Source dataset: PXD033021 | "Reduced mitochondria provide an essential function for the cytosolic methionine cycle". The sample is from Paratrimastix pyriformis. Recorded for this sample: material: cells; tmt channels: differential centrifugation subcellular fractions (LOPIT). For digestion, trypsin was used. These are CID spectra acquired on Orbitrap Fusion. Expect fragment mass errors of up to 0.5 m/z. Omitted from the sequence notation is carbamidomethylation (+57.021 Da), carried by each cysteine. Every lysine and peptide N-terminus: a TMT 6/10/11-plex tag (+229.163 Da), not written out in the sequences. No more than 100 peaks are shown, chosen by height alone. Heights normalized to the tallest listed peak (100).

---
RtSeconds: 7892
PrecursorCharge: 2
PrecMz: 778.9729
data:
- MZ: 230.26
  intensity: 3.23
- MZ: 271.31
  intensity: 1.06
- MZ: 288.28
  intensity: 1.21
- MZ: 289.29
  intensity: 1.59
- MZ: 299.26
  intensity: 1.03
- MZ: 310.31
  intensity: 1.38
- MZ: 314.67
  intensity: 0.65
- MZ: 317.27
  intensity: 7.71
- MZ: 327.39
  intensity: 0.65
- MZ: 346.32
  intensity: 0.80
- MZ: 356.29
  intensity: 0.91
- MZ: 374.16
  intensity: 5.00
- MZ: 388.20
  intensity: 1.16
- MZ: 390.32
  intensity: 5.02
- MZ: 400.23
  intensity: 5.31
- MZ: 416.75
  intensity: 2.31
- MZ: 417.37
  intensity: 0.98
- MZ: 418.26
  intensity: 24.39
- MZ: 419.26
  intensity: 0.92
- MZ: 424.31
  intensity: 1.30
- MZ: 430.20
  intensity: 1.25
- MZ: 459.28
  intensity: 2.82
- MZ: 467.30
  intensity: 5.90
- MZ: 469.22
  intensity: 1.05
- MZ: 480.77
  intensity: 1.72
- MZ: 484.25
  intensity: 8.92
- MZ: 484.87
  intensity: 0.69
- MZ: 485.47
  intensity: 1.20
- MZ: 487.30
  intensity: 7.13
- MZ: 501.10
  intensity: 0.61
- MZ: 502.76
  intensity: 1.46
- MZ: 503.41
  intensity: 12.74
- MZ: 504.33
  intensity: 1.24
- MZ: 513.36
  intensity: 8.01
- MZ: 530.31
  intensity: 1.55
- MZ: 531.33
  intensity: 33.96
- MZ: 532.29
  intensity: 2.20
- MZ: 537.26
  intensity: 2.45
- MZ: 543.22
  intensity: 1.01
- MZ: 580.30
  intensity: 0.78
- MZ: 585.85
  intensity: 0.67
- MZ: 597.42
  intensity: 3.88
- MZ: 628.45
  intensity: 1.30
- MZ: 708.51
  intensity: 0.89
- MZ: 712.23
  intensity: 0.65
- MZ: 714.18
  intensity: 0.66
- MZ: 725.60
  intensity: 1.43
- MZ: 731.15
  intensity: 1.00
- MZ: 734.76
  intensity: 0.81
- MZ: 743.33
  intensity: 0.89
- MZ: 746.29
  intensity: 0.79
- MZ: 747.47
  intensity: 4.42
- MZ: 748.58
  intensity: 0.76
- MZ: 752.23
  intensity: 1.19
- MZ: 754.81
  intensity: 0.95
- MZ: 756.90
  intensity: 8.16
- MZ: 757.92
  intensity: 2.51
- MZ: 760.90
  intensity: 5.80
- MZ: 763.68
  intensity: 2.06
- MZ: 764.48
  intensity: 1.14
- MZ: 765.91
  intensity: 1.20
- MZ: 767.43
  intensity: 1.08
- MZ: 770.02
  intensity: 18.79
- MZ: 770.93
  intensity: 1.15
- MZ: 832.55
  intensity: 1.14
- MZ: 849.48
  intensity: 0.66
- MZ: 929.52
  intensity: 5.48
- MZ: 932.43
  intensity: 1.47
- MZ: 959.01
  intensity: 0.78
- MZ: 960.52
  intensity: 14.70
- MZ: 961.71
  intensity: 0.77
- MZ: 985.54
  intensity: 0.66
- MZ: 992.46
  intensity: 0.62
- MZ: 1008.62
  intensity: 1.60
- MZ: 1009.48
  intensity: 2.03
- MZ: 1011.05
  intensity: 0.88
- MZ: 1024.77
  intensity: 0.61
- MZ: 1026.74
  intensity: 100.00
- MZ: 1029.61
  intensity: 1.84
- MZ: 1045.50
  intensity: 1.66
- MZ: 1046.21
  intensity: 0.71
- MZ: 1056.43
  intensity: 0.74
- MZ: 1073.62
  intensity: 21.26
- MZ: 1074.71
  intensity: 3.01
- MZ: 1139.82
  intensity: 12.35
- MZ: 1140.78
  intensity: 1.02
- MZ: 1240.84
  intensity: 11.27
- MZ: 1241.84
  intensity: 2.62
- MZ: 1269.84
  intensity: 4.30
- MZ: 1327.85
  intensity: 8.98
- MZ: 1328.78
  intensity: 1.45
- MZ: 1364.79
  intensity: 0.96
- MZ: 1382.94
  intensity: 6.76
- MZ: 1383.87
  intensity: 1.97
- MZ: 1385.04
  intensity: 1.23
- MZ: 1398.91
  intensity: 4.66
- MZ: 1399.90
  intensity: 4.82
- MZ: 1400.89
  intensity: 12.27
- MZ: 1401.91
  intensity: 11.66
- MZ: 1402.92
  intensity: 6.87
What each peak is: 1026.74 y9, 531.33 b3, 418.26 b2, 1073.62 b8, 770.02 precursor-H2O++, 960.52 b7, 503.41 a3, 1139.82 y10, 1240.84 y11, 484.25 y4, 513.36 b3-H2O, 317.27 b1, 1382.94 b11, 467.30 y4-NH3, 929.52 y8, 400.23 b2-H2O, 390.32 a2, 747.47 a5, 1269.84 b10, 597.42 y5, 1074.71 b8 isotope, 532.29 b3 isotope, 1009.48 y9-NH3, 1383.87 b11 isotope, 1140.78 y10 isotope, 419.26 b2 isotope, 961.71 b7 isotope
Match: STLPFGQLPVLR, 99%
Modified residues: only the fixed ones | Formula: C70[13C]4H122N17[15N]O18 | Monoisotopic mass: 1555.9289 Da | Mass error: +1.5 ppm | Intensity explained: 68% | Bond coverage: 8 of 11 | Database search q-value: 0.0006 | From protein: peptidylprolyl isomerase (PAPYR_7939, A0ABQ8UD62) | Observed mass: 1555.931 Da | Stretches of unproven order: F5-Q7, P9-V10